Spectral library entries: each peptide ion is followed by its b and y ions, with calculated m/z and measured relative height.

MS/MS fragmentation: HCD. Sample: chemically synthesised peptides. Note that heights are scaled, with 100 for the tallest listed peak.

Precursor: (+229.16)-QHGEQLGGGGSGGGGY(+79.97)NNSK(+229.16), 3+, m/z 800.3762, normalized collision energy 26
376.276; 29% (y(1)) / 405.209; 80% (b(5)++) / 461.751; 80% (b(6)++) / 463.308; 74% (y(2)) / 490.262; 39% (b(7)++) /
495.288; 43% (b(2)) / 547.283; 24% (b(9)++) / 553.247; 41% (y(8)++) / 575.794; 82% (b(10)++) / 577.351; 45% (y(3)) /
581.758; 92% (y(9)++) / 619.310; 58% (b(11)++) / 625.274; 57% (y(10)++) / 647.820; 46% (b(12)++) / 653.785; 44% (y(11)++) /
676.331; 44% (b(13)++) / 682.296; 49% (y(12)++) / 691.394; 86% (y(4)) / 704.842; 79% (b(14)++) / 710.806; 66% (y(13)++) /
733.353; 50% (b(15)++) / 739.317; 100% (y(14)++) / 795.859; 42% (y(15)++) / 809.410; 31% (b(5)) / 854.868; 55% (b(16)++) /
911.889; 29% (b(17)++) / 922.494; 69% (b(6)) / 968.910; 32% (b(18)++) / 979.516; 36% (b(7)) / 991.445; 55% (y(6)) /
1036.537; 27% (b(8)) / 1048.466; 52% (y(7)) / 1093.559; 33% (b(9)) / 1105.488; 32% (y(8)) / 1162.509; 51% (y(9)) /
1477.627; 26% (y(14))

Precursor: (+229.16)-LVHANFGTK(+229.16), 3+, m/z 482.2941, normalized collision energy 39
290.194; 87% (b(3)++) / 325.713; 19% (b(4)++) / 343.254; 28% (b(1)) / 376.276; 23% (y(1)) / 382.734; 33% (b(5)++) /
433.750; 7% (y(6)++) / 442.323; 100% (b(2)) / 456.269; 4% (b(6)++) / 477.323; 20% (y(2)) / 484.779; 2% (b(7)++) /
534.345; 52% (y(3)) / 579.382; 21% (b(3)) / 650.419; 5% (b(4)) / 681.413; 21% (y(4)) / 764.462; 3% (b(5)) /
795.456; 12% (y(5)) / 866.493; 4% (y(6))

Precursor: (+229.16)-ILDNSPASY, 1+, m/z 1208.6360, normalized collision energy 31
343.254; 49% (b(1)) / 437.203; 16% (y(4)) / 456.338; 32% (b(2)) / 571.365; 100% (b(3)) / 685.408; 60% (b(4)) /
772.440; 79% (b(5)) / 869.493; 7% (b(6)) / 940.530; 24% (b(7)) / 1027.562; 20% (b(8))

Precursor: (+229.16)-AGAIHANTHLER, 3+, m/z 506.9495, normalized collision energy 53
175.119; 22% (y(1)) / 277.656; 2% (y(4)++) / 301.207; 13% (b(1)) / 304.162; 5% (y(2)) / 340.208; 3% (b(5)++) /
358.229; 57% (b(2)) / 417.246; 7% (y(3)) / 429.266; 100% (b(3)) / 542.350; 28% (b(4)) / 554.305; 3% (y(4)) /
655.352; 2% (y(5)) / 679.409; 1% (b(5)) / 769.395; 2% (y(6)) / 840.432; 2% (y(7))

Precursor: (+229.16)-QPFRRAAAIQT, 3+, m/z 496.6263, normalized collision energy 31
120.066; 57% (y(1)) / 248.124; 11% (y(2)) / 358.229; 20% (b(1)) / 379.729; 6% (b(4)++) / 457.780; 11% (b(5)++) /
493.298; 6% (b(6)++) / 528.817; 14% (b(7)++) / 564.335; 74% (b(8)++) / 565.825; 9% (y(10)++) / 620.877; 100% (b(9)++) /
684.907; 60% (b(10)++) / 730.421; 6% (y(7))

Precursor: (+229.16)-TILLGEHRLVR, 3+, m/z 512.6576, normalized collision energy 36
175.119; 54% (y(1)) / 272.190; 3% (y(4)++) / 274.187; 5% (y(2)) / 331.218; 12% (b(1)) / 340.719; 100% (y(5)++) /
387.271; 13% (y(3)) / 405.241; 1% (y(6)++) / 433.751; 3% (y(7)++) / 444.302; 33% (b(2)) / 490.293; 5% (y(8)++) /
497.300; 4% (b(7)++) / 546.835; 7% (y(9)++) / 557.386; 43% (b(3)) / 575.351; 17% (b(8)++) / 603.378; 11% (y(10)++) /
631.893; 13% (b(9)++) / 670.470; 11% (b(4)) / 680.431; 4% (y(5)) / 681.427; 21% (b(10)++) / 727.492; 16% (b(5)) /
856.534; 29% (b(6)) / 866.495; 5% (y(7)) / 979.580; 3% (y(8)) / 993.593; 2% (b(7)) / 1092.664; 1% (y(9)) /
1205.748; 2% (y(10))

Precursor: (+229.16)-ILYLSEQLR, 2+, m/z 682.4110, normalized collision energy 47
175.119; 100% (y(1)) / 288.203; 14% (y(2)) / 343.254; 92% (b(1)) / 416.262; 27% (y(3)) / 456.338; 71% (b(2)) /
545.304; 4% (y(4)) / 619.402; 51% (b(3)) / 632.336; 7% (y(5)) / 732.486; 18% (b(4)) / 745.420; 7% (y(6)) /
819.518; 10% (b(5)) / 908.484; 9% (y(7)) / 948.560; 4% (b(6)) / 1021.568; 12% (y(8)) / 1076.619; 1% (b(7))

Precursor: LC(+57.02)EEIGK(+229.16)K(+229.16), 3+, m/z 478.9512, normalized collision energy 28
274.122; 17% (b(2)) / 367.270; 2% (y(2)++) / 376.276; 4% (y(1)) / 395.781; 38% (y(3)++) / 403.165; 4% (b(3)) /
452.323; 25% (y(4)++) / 516.845; 34% (y(5)++) / 532.207; 5% (b(4)) / 581.366; 100% (y(6)++) / 661.381; 17% (y(7)++)